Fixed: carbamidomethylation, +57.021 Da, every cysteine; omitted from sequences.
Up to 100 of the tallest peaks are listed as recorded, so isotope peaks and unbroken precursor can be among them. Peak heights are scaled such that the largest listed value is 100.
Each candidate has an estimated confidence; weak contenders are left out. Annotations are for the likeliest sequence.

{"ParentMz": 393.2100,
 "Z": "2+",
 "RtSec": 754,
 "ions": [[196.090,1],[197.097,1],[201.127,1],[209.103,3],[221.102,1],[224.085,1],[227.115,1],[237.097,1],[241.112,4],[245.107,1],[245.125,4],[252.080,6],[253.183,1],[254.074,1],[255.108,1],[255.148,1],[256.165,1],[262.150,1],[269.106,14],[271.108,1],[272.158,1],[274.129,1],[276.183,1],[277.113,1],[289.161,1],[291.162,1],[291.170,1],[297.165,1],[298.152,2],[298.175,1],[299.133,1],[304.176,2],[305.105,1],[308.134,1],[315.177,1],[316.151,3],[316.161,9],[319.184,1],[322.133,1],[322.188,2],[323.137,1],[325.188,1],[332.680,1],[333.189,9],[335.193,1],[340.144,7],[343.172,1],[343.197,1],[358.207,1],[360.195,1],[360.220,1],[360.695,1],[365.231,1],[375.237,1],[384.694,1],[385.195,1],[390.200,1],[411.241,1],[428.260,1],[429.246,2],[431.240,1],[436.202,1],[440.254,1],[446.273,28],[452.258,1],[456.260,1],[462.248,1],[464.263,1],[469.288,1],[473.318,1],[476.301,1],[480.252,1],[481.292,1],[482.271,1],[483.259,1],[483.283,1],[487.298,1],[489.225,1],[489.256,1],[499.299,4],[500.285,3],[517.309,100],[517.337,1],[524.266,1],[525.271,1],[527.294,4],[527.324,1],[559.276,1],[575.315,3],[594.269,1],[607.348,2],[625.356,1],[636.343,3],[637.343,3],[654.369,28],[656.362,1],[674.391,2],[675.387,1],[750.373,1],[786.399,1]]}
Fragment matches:
* 262.150 = y(2)
* 333.189 = y(3)
* 446.273 = y(4)
* 517.309 = y(5)
* 654.369 = y(6)
* 269.106 = b(2)
* 340.144 = b(3)
* 227.115 = b(4)^2
* 524.266 = b(5)
* 245.125 = y(2)-NH3
* 315.177 = y(3)-H2O
* 316.161 = y(3)-NH3
* 428.260 = y(4)-H2O
* 429.246 = y(4)-NH3
* 499.299 = y(5)-H2O
* 500.285 = y(5)-NH3
* 322.133 = b(3)-H2O
* 241.112 = a(2)
* 384.694 = prec-NH3^2
* 209.103 = int HA
* 256.165 = int AIA
* 272.158 = int IAS
* 322.188 = int HAI
* 343.197 = int AIAS
* 385.195 = prec-NH3^2 M+1
* 525.271 = b(5) M+1
Interpretation: MHAIASR
Reliability: 0.99
Mods: none | Elemental formula: C32H56N12O9S | Cleavages seen: 5 of 6 | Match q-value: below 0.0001 | Precursor neutral mass: 784.405 Da

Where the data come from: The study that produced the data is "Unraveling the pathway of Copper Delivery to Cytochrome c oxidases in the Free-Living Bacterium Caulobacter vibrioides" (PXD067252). The analysed material came from Caulobacter vibrioides NA1000. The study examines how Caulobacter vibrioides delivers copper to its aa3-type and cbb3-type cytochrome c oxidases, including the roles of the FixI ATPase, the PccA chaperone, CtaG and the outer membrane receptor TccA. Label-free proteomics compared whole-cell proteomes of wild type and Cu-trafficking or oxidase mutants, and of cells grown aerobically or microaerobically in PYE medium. Experimental condition: strain: NA1000; material: whole cells. Cleaved with trypsin. Spectrometer: timsTOF Pro.